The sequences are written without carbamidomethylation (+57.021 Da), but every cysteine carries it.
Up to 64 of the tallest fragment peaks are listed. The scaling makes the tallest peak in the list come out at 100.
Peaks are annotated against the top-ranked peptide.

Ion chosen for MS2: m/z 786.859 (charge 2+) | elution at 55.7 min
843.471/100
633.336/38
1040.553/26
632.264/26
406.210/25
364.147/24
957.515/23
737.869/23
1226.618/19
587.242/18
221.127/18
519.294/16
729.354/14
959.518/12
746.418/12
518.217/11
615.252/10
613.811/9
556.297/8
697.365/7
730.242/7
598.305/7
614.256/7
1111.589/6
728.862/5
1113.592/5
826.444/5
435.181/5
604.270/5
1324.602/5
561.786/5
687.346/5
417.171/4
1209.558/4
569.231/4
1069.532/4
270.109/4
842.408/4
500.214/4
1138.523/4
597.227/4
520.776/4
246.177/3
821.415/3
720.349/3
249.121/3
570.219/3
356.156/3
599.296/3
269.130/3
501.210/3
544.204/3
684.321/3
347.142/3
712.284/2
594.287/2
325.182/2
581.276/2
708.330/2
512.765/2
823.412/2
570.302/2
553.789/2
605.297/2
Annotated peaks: {"246.177": "y2", "406.210": "y3", "519.294": "y4", "633.336": "y5", "746.418": "y6", "843.471": "y7", "957.515": "y8", "1138.523": "y9", "1209.558": "y10", "605.297": "y10^2", "1324.602": "y11", "249.121": "b2", "364.147": "b3", "435.181": "b4", "730.242": "b6", "826.444": "y7-NH3", "1040.553": "y9-H3PO4", "520.776": "y9-H3PO4^2", "1111.589": "y10-H3PO4", "556.297": "y10-H3PO4^2", "1226.618": "y11-H3PO4", "613.811": "y11-H3PO4^2", "687.346": "y12-H3PO4^2", "417.171": "b4-H2O", "518.217": "b5-H3PO4", "632.264": "b6-H3PO4", "842.408": "b8-H3PO4", "1069.532": "b10-H3PO4", "221.127": "a2", "737.869": "precursor-H3PO4^2", "697.365": "int. PLNLCV"}
Peptide matches:
1) TFDAT[+79.9663]NPLNLCVK (prob. 0.99)
Modified residues: phosphorylation on T5
Chemical formula: C65H106N17O24PS
Intensity explained: 74%
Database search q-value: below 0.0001
Source protein: Serine/threonine-protein kinase Nek9 (NEK9, Q8TD19)
Observed mass: 1571.703 Da
Order not fixed by the main ion series: T1-F2, V12-K13

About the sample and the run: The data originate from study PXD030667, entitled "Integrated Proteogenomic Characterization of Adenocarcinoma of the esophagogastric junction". Organism of origin: Homo sapiens. Protease for the digest: trypsin. The instrument in this experiment was autoflex.